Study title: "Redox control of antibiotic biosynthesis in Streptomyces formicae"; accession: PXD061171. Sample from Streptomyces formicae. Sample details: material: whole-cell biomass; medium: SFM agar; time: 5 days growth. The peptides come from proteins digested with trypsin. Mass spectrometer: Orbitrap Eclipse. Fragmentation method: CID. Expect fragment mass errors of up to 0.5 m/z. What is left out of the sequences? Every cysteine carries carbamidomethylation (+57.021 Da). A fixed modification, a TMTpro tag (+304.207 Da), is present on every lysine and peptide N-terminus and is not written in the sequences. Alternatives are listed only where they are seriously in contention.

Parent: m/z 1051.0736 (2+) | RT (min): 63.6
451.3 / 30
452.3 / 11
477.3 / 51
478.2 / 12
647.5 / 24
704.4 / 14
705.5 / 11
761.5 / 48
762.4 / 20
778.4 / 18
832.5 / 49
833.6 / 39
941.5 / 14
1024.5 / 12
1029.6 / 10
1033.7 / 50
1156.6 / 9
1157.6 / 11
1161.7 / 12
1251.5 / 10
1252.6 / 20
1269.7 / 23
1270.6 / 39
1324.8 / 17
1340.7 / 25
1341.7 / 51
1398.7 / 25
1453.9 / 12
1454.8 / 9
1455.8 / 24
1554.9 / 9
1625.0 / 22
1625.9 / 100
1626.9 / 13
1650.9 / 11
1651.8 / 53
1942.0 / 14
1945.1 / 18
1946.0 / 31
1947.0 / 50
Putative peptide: GDATEYNTIAGGPVK, confident
Chemical formula: C80[13C]14H151N19[15N]4O30
Calculated mass: 2100.1348 Da
Intensity explained: 41%
Bonds covered: 9 of 14
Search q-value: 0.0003
Taxon: Streptomyces formicae
Order taken from the database: G1-D2, A3-E5, N7-T8, P13-V14
Marked peaks:
451.3 y(1)
452.3 y(1) iso1
477.3 b(2)
478.2 b(2) iso1
647.5 y(3)
704.4 y(4)
761.5 y(5)
762.4 y(5) iso1
778.4 b(5)
832.5 y(6)
941.5 b(6)
1029.6 y(8)-NH3
1156.6 b(8)
1252.6 b(9)-NH3
1269.7 b(9)
1340.7 b(10)
1454.8 b(12)
1625.0 y(13)
1650.9 b(14)